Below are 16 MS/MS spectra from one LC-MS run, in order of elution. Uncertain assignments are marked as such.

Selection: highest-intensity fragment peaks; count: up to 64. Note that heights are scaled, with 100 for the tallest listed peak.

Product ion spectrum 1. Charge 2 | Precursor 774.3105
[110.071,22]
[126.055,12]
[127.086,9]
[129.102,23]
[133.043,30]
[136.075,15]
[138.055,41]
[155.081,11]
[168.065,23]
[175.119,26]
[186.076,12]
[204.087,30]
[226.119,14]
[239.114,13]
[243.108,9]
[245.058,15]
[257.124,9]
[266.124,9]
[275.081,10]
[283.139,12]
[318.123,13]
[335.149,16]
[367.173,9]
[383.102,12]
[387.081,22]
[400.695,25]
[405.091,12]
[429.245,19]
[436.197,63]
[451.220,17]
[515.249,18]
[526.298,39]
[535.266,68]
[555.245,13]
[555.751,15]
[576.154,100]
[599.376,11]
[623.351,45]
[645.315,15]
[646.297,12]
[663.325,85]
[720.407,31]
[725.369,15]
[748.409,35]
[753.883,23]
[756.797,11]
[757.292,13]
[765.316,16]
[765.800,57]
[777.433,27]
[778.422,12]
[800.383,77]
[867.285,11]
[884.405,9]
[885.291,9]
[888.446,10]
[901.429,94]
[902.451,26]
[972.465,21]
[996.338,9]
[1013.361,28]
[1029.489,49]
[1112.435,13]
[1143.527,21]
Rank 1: C[+39.9949]TC[+57.0215]NGATHQVTC[+57.0215]R
Assignment confidence: medium
Fragment annotation:
- 110.07: imm. H
- 133.04: imm. C(cam)
- 175.12: y1
- 239.11: int(TH)
- 243.11: int(NGA)
- 245.06: b2
- 266.12: int(HQ)
- 275.08: int(C[+57.0215]N)
- 318.12: y2-NH3
- 335.15: y2
- 367.17: int(THQ)
- 387.08: b3-H2O
- 400.70: y6^2
- 405.09: b3
- 436.20: y3
- 451.22: y7^2
- 515.25: y9^2
- 535.27: y4
- 576.15: b5
- 645.32: y5-H2O
- 646.30: y5-NH3
- 663.33: y5
- 765.80: prec-NH3^2
- 800.38: y6
- 867.29: b8-H2O
- 884.41: y7-NH3
- 885.29: b8
- 901.43: y7
- 972.47: y8
- 996.34: b9-NH3
- 1013.36: b9
- 1029.49: y9
- 1112.44: b10
- 1143.53: y10

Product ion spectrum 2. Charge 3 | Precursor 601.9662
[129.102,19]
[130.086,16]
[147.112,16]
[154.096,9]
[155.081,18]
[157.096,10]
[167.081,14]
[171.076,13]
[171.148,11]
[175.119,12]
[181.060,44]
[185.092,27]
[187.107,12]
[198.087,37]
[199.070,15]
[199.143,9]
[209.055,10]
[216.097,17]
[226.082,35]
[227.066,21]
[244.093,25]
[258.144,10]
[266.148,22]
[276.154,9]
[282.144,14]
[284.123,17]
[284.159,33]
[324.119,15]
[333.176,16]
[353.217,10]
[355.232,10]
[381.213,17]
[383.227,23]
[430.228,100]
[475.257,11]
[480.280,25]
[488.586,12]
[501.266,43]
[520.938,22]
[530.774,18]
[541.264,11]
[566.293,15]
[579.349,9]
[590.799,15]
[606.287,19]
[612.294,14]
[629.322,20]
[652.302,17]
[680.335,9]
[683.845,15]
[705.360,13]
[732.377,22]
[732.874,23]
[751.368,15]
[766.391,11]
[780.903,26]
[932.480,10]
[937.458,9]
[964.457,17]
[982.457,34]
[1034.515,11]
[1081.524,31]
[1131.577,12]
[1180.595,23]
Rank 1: QDPPSVVVTS[+27.9949]HQAPGEK
Assignment confidence: low
Other possibilities: QDPPSVVVT[+27.9949]SHQAPGEK (very low)
Species: Homo sapiens
Fragment annotation under the best match:
- 129.10: y1-H2O
- 130.09: y1-NH3
- 147.11: y1
- 155.08: int(PG)
- 157.10: int(PS-CO)
- 167.08: int(PS-H2O)
- 171.15: int(VV-CO)
- 185.09: int(PS)
- 187.11: int(SV)
- 199.14: int(VV)
- 216.10: a2
- 226.08: b2-H2O
- 227.07: b2-NH3
- 244.09: b2
- 258.14: y2-H2O
- 266.15: int(PSV-H2O)
- 276.15: y2
- 282.14: int(PPS)
- 284.12: int(PGE)
- 284.16: int(PSV)
- 324.12: b3-NH3
- 333.18: y3
- 381.21: int(PPSV)
- 383.23: int(PSVV)
- 430.23: y4
- 480.28: int(PPSVV)
- 488.59: y14^3
- 501.27: y5
- 520.94: y15^3
- 541.26: y10^2
- 579.35: int(PPSVVV)
- 590.80: y11^2
- 606.29: b6-H2O
- 612.29: y6-NH3
- 629.32: y6
- 683.85: y13^2
- 705.36: b7-H2O
- 732.38: y14^2
- 732.87: y14^2 isotope
- 766.39: y7
- 780.90: y15^2
- 982.46: y9
- 1081.52: y10
- 1180.60: y11

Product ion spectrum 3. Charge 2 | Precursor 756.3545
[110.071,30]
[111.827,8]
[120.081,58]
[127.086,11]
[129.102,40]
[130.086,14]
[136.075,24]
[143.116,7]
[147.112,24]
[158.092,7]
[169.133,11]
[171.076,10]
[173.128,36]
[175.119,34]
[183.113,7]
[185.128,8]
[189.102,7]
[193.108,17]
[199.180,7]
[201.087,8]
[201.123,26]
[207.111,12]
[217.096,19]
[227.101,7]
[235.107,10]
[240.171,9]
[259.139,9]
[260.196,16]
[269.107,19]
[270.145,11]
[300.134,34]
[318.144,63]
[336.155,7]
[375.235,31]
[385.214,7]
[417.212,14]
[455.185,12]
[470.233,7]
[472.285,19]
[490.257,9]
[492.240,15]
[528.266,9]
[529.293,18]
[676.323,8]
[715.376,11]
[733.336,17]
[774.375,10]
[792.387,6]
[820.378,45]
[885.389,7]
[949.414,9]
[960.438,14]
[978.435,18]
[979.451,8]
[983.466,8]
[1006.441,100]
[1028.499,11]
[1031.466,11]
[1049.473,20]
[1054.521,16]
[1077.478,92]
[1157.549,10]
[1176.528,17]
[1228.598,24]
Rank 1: FSTVAGESGS[+27.9949]ADTVR
Assignment confidence: fairly high
Error: +3.0 ppm | Bond coverage: 11 of 14 | Residues the ladder does not order: F1-S2, S10-A11, T13-V14
Fragment annotation:
- 120.08: imm. F
- 158.09: y1-NH3
- 173.13: int(TV-CO)
- 175.12: y1
- 183.11: int(TV-H2O)
- 201.12: int(TV)
- 207.11: a2
- 217.10: b2-H2O
- 235.11: b2
- 318.14: b3-H2O
- 336.16: b3
- 375.24: y3
- 417.21: b4-H2O
- 490.26: y4
- 676.32: y6
- 733.34: y7
- 820.38: y8
- 949.41: y9
- 1006.44: y10
- 1077.48: y11
- 1176.53: y12

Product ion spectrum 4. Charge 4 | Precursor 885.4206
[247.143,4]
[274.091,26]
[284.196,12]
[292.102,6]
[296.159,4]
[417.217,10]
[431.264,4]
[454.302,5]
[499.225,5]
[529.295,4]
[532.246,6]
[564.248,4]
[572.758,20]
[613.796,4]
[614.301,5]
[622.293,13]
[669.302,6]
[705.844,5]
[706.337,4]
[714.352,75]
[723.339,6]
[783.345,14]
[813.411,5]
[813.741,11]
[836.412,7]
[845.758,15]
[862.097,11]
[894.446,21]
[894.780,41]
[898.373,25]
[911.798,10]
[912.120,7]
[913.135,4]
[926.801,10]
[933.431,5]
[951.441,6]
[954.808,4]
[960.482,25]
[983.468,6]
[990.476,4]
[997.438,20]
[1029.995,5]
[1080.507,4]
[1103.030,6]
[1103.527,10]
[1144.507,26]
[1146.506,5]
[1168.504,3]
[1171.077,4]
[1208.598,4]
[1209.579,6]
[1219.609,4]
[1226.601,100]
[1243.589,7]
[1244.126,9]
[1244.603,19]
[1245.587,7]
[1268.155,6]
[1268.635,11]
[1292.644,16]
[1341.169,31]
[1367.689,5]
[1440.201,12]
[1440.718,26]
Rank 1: MSYLKN[+0.9840]WGEGWGFVPSDRALVFVDNHDNQR
Assignment confidence: medium
Other possibilities: MSYLKNWGEGWGFVPSDRALVFVDNHDNQR with an M+1 precursor (very low)
Species: Homo sapiens
Fragment annotation under the best match:
- 284.20: int(ALV)
- 417.22: y3
- 431.26: int(ALVF)
- 499.23: y8^2
- 532.25: y4
- 564.25: y9-NH3^2
- 572.76: y9^2
- 622.29: y10^2
- 669.30: y5
- 705.84: y12-NH3^2
- 714.35: y12^2
- 783.35: y6
- 898.37: y7
- 997.44: y8
- 1144.51: y9

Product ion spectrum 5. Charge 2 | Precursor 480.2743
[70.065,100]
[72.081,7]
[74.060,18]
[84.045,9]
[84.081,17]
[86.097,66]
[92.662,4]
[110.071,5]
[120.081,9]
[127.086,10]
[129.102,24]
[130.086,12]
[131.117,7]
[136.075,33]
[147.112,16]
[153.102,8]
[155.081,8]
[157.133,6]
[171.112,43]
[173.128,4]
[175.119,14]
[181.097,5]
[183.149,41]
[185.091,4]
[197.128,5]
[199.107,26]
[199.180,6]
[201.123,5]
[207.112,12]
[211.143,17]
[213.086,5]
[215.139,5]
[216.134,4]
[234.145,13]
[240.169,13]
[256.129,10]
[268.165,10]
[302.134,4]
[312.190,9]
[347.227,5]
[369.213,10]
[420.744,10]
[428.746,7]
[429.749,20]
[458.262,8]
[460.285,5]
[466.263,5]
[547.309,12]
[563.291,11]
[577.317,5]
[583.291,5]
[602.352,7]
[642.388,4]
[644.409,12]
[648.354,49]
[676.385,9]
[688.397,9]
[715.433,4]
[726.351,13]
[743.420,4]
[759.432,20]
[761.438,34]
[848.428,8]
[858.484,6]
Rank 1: TPLTAT[+27.9949]LSK
Assignment confidence: fairly high
Error: +0.6 ppm | Bond coverage: 7 of 8 | Species: Homo sapiens | Residues the ladder does not order: A5-T6
Fragment annotation:
- 70.07: imm. P
- 74.06: a1
- 84.08: imm. K-NH3
- 86.10: imm. L/I
- 129.10: y1-H2O
- 130.09: y1-NH3
- 147.11: y1
- 171.11: a2
- 173.13: int(LS-CO)
- 181.10: b2-H2O
- 183.15: int(PL-CO)
- 197.13: int(LT-H2O)
- 199.11: b2
- 201.12: int(LS)
- 211.14: int(PL)
- 215.14: int(LT)
- 216.13: y2-H2O
- 234.15: y2
- 302.13: int(TAT[+27.9949])
- 312.19: b3
- 347.23: y3
- 420.74: y8-H2O^2
- 429.75: y8^2
- 458.26: y4-H2O
- 466.26: b5-H2O
- 547.31: y5
- 648.35: y6
- 761.44: y7
- 858.48: y8

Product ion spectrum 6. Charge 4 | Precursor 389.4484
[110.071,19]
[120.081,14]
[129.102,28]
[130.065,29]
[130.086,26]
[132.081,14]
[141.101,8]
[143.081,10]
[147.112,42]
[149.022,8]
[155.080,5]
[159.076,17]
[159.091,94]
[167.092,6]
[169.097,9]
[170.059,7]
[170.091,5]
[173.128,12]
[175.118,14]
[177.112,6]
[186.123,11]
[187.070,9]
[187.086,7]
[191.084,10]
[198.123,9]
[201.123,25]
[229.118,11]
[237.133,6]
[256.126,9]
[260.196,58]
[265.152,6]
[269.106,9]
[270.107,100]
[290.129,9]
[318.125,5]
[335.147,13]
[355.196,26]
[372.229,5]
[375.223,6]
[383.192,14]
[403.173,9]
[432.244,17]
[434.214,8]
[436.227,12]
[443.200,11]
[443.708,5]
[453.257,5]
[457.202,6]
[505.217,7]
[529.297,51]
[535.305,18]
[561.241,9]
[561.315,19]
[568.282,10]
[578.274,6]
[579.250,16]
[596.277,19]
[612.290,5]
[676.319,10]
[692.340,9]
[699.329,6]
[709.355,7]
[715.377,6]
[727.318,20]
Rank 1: LDASK[+57.0215]HMWPGDIK
Assignment confidence: very low
Other possibilities: IDASK[+57.0215]HMWPGDIK (very low); LDASKH[+57.0215]MWPGDIK (very low)
Fragment annotation under the best match:
- 110.07: imm. H
- 129.10: y1-H2O
- 130.09: y1-NH3
- 147.11: y1
- 159.09: imm. W
- 201.12: a2
- 229.12: b2
- 260.20: y2
- 265.15: y5^2
- 270.11: int(PGD)
- 375.22: y3
- 383.19: int(PGDI)
- 432.24: y4
- 529.30: y5
- 692.34: b6-NH3
- 709.36: b6
- 715.38: y6

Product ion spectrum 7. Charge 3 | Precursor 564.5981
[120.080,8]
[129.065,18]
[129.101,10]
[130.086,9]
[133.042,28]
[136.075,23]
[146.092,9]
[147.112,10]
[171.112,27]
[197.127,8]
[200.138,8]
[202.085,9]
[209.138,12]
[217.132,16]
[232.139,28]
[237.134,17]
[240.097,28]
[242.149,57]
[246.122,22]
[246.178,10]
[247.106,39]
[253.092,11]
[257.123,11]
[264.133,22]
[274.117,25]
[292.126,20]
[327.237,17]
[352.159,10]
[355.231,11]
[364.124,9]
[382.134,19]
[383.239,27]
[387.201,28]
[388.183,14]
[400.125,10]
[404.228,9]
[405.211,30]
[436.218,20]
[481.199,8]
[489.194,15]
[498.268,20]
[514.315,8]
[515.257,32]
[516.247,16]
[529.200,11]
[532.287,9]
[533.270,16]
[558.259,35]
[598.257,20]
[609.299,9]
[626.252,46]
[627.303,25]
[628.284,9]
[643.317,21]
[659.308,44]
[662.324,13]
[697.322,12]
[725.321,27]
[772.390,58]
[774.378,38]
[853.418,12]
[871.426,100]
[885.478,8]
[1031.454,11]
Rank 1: not identified

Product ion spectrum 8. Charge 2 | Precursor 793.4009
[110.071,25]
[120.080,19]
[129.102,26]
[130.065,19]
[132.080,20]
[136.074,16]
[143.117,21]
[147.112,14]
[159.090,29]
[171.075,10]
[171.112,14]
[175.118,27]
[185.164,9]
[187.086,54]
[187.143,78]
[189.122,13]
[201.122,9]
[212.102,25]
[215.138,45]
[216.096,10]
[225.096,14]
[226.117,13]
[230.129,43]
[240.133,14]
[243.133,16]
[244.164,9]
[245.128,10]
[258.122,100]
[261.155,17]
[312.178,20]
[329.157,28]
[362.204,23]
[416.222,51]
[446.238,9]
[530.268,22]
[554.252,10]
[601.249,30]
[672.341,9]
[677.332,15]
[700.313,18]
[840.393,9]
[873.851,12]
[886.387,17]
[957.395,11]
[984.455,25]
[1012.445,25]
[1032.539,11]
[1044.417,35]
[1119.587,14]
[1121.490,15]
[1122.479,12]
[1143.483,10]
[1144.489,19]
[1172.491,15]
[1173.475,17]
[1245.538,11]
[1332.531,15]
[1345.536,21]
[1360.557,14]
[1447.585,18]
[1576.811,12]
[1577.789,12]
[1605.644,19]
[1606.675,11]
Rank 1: EISHSWTGNLVTNK
Assignment confidence: fairly high
Error: -1.5 ppm | Bond coverage: 7 of 13 | Species: Homo sapiens | Residues the ladder does not order: E1-I2, S3-H4, W6-N9, L10-V11
Fragment annotation:
- 110.07: imm. H
- 129.10: y1-H2O
- 147.11: y1
- 159.09: imm. W
- 215.14: a2
- 243.13: b2
- 261.16: y2
- 362.20: y3
- 554.25: b5
- 672.34: y12^2
- 984.46: a9
- 1012.45: b9
- 1032.54: y9
- 1119.59: y10

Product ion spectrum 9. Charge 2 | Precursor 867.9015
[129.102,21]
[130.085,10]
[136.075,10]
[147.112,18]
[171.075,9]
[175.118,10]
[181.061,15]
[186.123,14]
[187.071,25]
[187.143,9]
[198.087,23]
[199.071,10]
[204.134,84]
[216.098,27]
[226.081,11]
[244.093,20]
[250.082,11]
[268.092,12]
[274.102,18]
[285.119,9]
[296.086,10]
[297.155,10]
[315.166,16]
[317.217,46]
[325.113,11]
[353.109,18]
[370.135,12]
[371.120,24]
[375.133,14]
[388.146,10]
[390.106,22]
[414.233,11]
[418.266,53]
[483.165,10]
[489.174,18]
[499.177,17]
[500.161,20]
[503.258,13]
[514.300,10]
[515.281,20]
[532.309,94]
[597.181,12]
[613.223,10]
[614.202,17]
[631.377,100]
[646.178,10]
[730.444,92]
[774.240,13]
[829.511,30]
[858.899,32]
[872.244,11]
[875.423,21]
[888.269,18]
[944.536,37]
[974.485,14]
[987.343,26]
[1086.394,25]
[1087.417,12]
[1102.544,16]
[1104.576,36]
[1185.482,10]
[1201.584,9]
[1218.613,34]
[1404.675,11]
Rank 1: QSS[+27.9949]GENC[+57.0215]DVVVNTLGK
Assignment confidence: medium
Other possibilities: QS[+27.9949]SGENC[+57.0215]DVVVNTLGK (very low)
Species: Homo sapiens
Fragment annotation under the best match:
- 129.10: y1-H2O
- 130.09: y1-NH3
- 147.11: y1
- 186.12: y2-H2O
- 187.07: int(GE)
- 198.09: b2-H2O
- 199.07: b2-NH3
- 204.13: y2
- 216.10: b2
- 226.08: int(EN-H2O)
- 244.09: int(EN)
- 297.16: int(VNT-H2O)
- 315.17: int(VNT)
- 317.22: y3
- 370.14: b4-H2O
- 371.12: b4-NH3
- 375.13: int(C[+57.0215]DV)
- 388.15: b4
- 390.11: int(NC[+57.0215]D)
- 414.23: int(VVNT)
- 418.27: y4
- 489.17: int(NC[+57.0215]DV)
- 499.18: b5-H2O
- 500.16: b5-NH3
- 514.30: y5-H2O
- 515.28: y5-NH3
- 532.31: y5
- 613.22: b6-H2O
- 614.20: b6-NH3
- 631.38: y6
- 730.44: y7
- 774.24: b7-NH3
- 829.51: y8
- 858.90: prec-H2O^2
- 888.27: b8-H2O
- 944.54: y9
- 987.34: b9-H2O
- 1104.58: y10
- 1185.48: b11-H2O
- 1201.58: y11-NH3
- 1218.61: y11
- 1404.68: y13

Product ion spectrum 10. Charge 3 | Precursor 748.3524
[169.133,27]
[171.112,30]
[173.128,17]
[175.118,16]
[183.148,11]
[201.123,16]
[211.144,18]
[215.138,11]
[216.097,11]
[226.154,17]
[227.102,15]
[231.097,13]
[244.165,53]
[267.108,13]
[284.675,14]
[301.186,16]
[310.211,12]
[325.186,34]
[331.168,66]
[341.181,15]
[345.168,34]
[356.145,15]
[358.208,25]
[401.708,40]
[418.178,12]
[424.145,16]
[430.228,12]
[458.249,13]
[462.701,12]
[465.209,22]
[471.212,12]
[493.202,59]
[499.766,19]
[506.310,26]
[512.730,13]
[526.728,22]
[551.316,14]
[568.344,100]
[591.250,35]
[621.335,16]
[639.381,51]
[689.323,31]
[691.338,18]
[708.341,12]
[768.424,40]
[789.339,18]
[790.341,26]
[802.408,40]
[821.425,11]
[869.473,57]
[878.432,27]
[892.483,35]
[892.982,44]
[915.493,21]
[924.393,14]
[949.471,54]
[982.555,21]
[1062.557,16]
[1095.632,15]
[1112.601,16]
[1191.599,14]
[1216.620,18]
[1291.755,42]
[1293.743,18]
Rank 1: TGHGEHFSAQELAEQDAFLR
Assignment confidence: fairly high
Error: -2.2 ppm | Bond coverage: 8 of 19 | Species: Homo sapiens | Residues the ladder does not order: T1-A9, E14-Q15, A17-L19
Fragment annotation:
- 175.12: y1
- 418.18: b8-H2O^2
- 462.70: b9^2
- 506.31: y4
- 526.73: b10^2
- 591.25: b11^2
- 621.34: y5
- 878.43: y7
- 924.39: b9
- 949.47: y8
- 1062.56: y9
- 1191.60: y10

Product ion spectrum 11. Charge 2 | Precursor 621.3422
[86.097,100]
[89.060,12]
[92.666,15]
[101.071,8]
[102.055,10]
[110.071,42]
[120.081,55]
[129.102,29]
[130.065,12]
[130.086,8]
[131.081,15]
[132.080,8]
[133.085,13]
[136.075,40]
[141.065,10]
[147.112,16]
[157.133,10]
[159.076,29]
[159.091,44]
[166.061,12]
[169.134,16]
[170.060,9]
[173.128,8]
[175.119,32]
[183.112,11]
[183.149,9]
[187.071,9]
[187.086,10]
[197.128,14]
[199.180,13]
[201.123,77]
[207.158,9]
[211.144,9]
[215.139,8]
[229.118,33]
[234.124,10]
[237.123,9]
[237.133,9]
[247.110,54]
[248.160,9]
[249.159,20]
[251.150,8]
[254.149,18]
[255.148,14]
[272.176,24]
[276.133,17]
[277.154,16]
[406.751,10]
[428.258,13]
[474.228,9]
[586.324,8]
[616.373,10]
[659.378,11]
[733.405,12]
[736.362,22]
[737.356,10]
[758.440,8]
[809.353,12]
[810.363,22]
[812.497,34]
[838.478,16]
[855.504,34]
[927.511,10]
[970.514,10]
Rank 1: GTLDPVEK[+43.0058]ALR
Assignment confidence: fairly high
Error: -6.2 ppm | Bond coverage: 6 of 10 | Species: Homo sapiens | Residues the ladder does not order: G1-T2, E7-L10
Fragment annotation:
- 86.10: imm. L/I
- 102.06: imm. E
- 131.08: a2
- 141.07: b2-H2O
- 159.08: b2
- 175.12: y1
- 254.15: b3-H2O
- 428.26: y7^2
- 659.38: y5
- 758.44: y6
- 838.48: y7-NH3
- 855.50: y7
- 970.51: y8

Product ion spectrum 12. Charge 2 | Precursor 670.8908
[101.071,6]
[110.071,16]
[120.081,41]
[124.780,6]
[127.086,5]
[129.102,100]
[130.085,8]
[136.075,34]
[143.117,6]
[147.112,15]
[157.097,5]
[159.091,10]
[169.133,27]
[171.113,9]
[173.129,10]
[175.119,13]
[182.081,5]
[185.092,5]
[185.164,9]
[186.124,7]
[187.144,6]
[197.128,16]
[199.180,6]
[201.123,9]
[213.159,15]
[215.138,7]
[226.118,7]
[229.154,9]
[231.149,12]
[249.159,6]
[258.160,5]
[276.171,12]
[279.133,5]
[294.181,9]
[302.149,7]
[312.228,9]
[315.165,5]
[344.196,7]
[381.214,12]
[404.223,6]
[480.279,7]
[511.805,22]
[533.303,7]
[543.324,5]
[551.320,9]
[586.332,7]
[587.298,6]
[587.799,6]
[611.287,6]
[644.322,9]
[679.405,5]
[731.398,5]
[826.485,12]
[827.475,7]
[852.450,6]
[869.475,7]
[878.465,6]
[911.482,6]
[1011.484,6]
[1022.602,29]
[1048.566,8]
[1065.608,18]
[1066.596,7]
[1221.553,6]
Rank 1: K[+43.0058]FPVFKAVSFK
Assignment confidence: low
Other possibilities: KFPVFK[+43.0058]AVSFK (very low)
Fragment annotation under the best match:
- 120.08: imm. F
- 129.10: y1-H2O
- 130.09: y1-NH3
- 147.11: y1
- 276.17: y2-H2O
- 294.18: y2
- 302.15: b2-NH3
- 344.20: int(FPV)
- 381.21: y3
- 480.28: y4
- 511.81: y9^2
- 533.30: y5-H2O
- 543.32: int(PVFKA)
- 551.32: y5
- 679.41: y6
- 826.49: y7
- 1022.60: y9

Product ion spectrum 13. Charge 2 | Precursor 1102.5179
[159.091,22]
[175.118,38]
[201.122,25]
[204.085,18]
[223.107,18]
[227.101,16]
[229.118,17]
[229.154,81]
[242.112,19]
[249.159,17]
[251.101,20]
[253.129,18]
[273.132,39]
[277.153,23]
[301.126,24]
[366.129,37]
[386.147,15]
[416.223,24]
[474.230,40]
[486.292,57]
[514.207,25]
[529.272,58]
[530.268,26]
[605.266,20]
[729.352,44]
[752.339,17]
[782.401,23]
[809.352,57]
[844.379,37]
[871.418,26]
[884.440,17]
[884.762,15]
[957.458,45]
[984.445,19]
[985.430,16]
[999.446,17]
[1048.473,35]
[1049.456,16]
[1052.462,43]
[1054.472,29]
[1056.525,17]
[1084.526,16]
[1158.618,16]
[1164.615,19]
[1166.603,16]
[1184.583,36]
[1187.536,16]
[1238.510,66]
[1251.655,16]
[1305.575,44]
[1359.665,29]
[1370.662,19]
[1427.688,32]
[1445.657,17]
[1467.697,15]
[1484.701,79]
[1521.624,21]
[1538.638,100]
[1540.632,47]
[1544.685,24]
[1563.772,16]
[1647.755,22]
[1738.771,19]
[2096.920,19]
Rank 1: SDLGPSYGGWQVLDAT[+27.9949]PQER
Assignment confidence: fairly high
Error: +1.4 ppm | Bond coverage: 11 of 19 | Species: Homo sapiens | Residues the ladder does not order: S1-S6, A15-T16, P17-E19
Fragment annotation:
- 159.09: imm. W
- 175.12: y1
- 242.11: int(GPS)
- 301.13: int(GGW)
- 529.27: y4
- 729.35: y6
- 844.38: y7
- 957.46: y8
- 1056.53: y9
- 1184.58: y10
- 1370.66: y11
- 1427.69: y12
- 1467.70: y13-NH3
- 1484.70: y13
- 1647.76: y14

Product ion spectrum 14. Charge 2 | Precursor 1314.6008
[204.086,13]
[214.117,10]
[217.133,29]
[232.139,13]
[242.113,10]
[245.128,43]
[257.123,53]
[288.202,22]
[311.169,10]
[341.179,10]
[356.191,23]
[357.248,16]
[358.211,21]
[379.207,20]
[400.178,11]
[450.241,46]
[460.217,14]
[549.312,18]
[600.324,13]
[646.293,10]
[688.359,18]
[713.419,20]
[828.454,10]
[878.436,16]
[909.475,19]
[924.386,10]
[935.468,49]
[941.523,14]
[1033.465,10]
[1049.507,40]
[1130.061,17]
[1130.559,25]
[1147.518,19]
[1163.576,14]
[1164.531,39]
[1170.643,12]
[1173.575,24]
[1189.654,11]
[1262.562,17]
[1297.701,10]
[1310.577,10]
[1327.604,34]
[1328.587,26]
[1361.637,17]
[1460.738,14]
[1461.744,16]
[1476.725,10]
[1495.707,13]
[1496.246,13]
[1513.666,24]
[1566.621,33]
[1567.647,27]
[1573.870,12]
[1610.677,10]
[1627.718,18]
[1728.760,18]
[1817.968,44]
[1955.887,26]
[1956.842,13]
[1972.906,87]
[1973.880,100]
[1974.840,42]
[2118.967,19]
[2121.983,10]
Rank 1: [+43.0058]-NVVDGQPFTNWYDNGSNQVAFGR
Assignment confidence: medium
Fragment annotation:
- 232.14: y2
- 257.12: b2
- 356.19: b3
- 379.21: y3
- 400.18: int(VDGQ)
- 450.24: y4
- 460.22: int(PFTN)
- 549.31: y5
- 646.29: int(PFTNW)
- 878.44: y8
- 935.47: y9
- 1049.51: y10
- 1147.52: y11-NH3
- 1164.53: y11
- 1310.58: y12-NH3
- 1327.60: y12
- 1513.67: y13
- 1610.68: y14-NH3
- 1627.72: y14
- 1728.76: y15
- 1972.91: y17

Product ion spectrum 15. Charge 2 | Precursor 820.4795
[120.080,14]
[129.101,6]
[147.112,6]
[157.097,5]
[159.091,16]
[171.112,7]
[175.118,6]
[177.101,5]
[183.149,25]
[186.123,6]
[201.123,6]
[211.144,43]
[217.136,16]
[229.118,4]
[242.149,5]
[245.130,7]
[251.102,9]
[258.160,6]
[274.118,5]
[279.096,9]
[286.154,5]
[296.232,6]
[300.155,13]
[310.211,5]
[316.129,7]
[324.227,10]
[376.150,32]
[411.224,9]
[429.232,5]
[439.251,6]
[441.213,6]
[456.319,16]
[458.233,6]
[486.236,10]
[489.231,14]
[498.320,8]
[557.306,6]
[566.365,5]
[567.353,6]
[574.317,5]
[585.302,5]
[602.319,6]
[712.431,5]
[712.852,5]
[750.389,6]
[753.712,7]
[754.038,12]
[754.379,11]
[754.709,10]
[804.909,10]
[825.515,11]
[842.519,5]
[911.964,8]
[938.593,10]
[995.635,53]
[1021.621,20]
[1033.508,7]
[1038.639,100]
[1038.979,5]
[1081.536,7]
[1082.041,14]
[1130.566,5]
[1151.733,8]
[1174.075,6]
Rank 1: DYPLIPVGK[+43.0058]LVLNR
Assignment confidence: very low
Fragment annotation:
- 175.12: y1
- 251.10: a2
- 279.10: b2
- 310.21: int(IPV)
- 324.23: int(PLI)
- 376.15: b3
- 489.23: b4
- 602.32: b5
- 842.52: y7
- 1021.62: y9-NH3
- 1038.64: y9
- 1151.73: y10

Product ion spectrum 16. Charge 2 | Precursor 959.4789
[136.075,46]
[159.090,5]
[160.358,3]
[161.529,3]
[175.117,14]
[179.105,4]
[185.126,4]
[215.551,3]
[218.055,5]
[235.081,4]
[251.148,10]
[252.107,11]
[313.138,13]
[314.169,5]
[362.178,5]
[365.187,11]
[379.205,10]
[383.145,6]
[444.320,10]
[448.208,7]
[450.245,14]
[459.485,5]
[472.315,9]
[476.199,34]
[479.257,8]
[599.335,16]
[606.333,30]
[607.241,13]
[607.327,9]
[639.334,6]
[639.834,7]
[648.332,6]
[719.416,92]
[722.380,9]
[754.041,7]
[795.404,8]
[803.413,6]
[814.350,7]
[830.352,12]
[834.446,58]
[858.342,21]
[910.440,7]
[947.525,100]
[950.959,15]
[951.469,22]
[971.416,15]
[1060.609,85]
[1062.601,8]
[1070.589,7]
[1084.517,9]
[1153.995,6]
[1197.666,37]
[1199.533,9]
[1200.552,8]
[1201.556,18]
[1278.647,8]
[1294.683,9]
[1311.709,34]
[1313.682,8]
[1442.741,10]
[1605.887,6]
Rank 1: not identified

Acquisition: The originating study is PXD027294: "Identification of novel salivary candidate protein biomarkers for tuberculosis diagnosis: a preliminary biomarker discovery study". Sample species: Homo sapiens. Sample conditions: material: saliva. Proteins were proteolysed with trypsin. Instrument used: Q Exactive. Fragmentation used: HCD.